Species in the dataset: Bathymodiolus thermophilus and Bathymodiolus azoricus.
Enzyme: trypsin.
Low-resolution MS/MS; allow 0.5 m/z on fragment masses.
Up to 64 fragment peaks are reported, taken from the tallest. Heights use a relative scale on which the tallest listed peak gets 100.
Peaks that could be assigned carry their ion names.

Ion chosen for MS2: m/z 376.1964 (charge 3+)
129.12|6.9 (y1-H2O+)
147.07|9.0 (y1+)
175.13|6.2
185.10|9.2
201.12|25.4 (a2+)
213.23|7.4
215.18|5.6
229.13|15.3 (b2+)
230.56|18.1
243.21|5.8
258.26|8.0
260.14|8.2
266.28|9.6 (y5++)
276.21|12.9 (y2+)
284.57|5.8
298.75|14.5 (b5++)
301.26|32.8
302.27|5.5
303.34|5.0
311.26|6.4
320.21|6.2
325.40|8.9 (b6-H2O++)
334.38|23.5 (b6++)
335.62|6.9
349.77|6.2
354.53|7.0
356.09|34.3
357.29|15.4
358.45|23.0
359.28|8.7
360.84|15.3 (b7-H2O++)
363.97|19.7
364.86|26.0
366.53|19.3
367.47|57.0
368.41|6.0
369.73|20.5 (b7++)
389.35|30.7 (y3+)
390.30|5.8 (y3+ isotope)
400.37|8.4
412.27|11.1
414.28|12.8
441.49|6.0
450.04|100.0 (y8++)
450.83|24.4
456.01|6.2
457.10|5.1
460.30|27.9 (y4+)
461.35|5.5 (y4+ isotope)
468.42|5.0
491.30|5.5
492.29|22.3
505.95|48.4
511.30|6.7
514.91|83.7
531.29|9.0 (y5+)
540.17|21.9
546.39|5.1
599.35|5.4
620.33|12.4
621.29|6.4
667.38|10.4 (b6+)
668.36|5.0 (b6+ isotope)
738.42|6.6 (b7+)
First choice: DIHTEAAIEK
Estimated confidence: confident, 99%
Chemical formula: C48H79N13O18
Cleavages seen: 6 of 9
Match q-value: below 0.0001
Observed mass: 1125.567 Da
Stretches of unproven order: D1-I2, H3-E5